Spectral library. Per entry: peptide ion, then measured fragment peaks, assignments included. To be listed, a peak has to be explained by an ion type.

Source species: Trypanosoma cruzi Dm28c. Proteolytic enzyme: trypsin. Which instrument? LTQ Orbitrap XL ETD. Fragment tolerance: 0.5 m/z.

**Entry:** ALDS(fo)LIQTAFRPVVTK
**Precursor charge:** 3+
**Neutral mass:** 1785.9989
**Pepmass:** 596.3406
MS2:
300.17 2 [b3]
510.02 4 [y9 2+]
630.56 18 [y11 2+]
687.13 5 [y12 2+]
744.66 17 [y13 2+]
793.17 2 [y14-H2O 2+]
802.22 100 [y14 2+]
//
ID confidence: 85%

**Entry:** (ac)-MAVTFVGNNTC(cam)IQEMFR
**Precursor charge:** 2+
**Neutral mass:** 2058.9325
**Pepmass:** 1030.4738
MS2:
427.21 25 [b4-H2O]
453.32 20 [y3]
574.26 35 [b5-H2O]
575.45 7 [b5-H2O isotope]
582.35 21 [y4]
592.37 10 [b5]
691.48 35 [b6]
710.37 50 [y5]
711.46 17 [y5 isotope]
730.51 8 [b7-H2O]
748.41 8 [b7]
808.39 8 [y13 2+]
823.40 30 [y6]
824.38 12 [y6 isotope]
859.09 32 [y14 2+]
908.82 14 [y15 2+]
976.60 9 [b9]
983.51 39 [y7]
984.42 14 [y7 isotope]
1059.65 8 [b10-H2O]
1077.51 24 [b10]
1084.53 36 [y8]
1198.55 19 [y9]
1199.47 12 [y9 isotope]
1312.61 23 [y10]
1313.68 7 [y10 isotope]
1333.60 9 [b12-NH3]
1351.63 19 [y11-H2O]
1352.59 26 [y11-NH3]
1353.63 19 [y11-NH3 isotope]
1369.56 100 [y11]
1370.57 44 [y11 isotope]
1468.77 41 [y12]
1469.70 19 [y12 isotope]
1478.72 15 [b13]
1607.83 15 [b14]
1615.75 15 [y13]
1738.71 11 [b15]
//
ID confidence: 90%